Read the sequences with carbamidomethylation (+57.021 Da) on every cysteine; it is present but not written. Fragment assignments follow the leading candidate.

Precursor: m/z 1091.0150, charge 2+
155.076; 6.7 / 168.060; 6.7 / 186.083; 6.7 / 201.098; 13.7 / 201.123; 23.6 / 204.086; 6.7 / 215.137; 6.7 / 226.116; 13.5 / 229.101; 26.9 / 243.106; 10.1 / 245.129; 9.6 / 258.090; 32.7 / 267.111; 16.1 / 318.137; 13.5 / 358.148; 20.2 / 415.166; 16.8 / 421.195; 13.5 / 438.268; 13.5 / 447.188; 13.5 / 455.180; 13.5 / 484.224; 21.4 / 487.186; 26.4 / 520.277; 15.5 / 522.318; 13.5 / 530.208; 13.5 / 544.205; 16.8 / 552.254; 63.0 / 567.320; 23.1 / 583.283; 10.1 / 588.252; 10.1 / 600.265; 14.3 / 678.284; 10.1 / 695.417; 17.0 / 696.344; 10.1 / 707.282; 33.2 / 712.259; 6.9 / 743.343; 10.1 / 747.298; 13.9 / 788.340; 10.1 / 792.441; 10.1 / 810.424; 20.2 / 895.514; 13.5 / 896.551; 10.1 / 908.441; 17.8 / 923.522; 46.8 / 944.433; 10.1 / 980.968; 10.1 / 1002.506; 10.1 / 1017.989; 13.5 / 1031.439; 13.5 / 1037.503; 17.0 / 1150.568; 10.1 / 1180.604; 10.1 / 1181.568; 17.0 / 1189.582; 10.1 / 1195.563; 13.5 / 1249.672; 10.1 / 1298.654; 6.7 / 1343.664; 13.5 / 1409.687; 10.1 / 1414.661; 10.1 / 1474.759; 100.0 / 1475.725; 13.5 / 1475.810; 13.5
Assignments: 415.166: internal GPME | 438.268: internal PQVI | 487.186: internal PMEE | 552.254: y4 | 707.282: b6 | 908.441: y7 | 980.968: y16++ | 1031.439: b9 | 1037.503: y8 | 1150.568: y9 | 1249.672: y10 | 1474.759: y12
Interpretation: YGPMEEPQVIEKDLPCYL (highly likely)
Modified residues: only the fixed ones
Chemical formula: C98H149N21O31S2
Precursor error: -0.7 ppm
Share of listed intensity explained: 31%
Protein match: Phospholipid hydroperoxide glutathione peroxidase (GPX4, P36968)
Species: Sus scrofa
Precursor neutral mass: 2180.015 Da
Stretches of unproven order: Y1-G2, P3-E6, P7-Q8, K12-L14, P15-L18

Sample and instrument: Source organism: Sus scrofa domesticus. The study compares the proteome of fresh and frozen-thawed boar spermatozoa taken from the cauda epididymis and from the ejaculate of the same boars, which differ in how well they survive freezing. Four sperm sources (fresh and frozen-thawed, epididymal and ejaculated) were quantified by SWATH with three technical replicates each. Recorded for this sample: material: spermatozoa. Digestion of the proteins employed trypsin. Instrument | TripleTOF 5600.